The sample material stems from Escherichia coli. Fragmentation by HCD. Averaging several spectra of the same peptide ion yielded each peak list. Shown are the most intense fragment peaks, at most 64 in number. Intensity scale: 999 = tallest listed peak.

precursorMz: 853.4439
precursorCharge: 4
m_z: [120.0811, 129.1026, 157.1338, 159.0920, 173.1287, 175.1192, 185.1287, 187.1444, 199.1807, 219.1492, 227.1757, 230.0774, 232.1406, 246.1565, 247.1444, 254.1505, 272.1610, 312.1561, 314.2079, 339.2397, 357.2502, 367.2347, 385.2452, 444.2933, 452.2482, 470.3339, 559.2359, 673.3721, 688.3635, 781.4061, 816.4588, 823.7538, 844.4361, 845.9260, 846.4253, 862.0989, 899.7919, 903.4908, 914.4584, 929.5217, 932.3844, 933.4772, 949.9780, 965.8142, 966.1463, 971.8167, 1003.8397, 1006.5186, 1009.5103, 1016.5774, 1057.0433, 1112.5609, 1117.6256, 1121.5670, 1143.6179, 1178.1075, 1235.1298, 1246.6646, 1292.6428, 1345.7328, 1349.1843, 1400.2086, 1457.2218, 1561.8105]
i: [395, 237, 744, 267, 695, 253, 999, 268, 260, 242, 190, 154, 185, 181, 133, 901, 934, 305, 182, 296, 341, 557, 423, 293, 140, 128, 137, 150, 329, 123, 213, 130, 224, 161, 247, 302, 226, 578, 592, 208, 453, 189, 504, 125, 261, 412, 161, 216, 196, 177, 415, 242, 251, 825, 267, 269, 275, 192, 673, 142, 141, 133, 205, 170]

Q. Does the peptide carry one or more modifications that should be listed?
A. Nope.

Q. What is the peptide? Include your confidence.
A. LASLIDTIDNIETLAHETDVETLSKEDLVGR
Conf.: 0.99

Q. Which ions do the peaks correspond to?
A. 175.12 is y1+; 232.14 is y2+; 444.29 is y4+; 688.36 is y6+; 816.46 is y7+; 903.49 is y8+; 452.25 is y8++; 1016.58 is y9+; 1117.63 is y10+; 1246.66 is y11+; 1345.73 is y12+; 673.37 is y12++; 1561.81 is y14+; 781.41 is y14++; 845.93 is y15++; 914.46 is y16++; 949.98 is y17++; 1006.52 is y18++; 1057.04 is y19++; 1121.57 is y20++; 1178.11 is y21++; 1235.13 is y22++; 823.75 is y22+++; 1292.64 is y23++; 862.10 is y23+++; 1349.18 is y24++; 899.79 is y24+++; 933.48 is y25+++; 1457.22 is y26++; 971.82 is y26+++; 1009.51 is y27+++; 185.13 is b2+; 272.16 is b3+; 385.25 is b4+; 1112.56 is y20-H2O++; 254.15 is b3-H2O+; 367.23 is b4-H2O+; 157.13 is a2+; 357.25 is a4+; 199.18 is int. LI-CO; 227.18 is int. LI; 230.08 is int. DN; 314.21 is int. SLI; 846.43 is y15++ isotope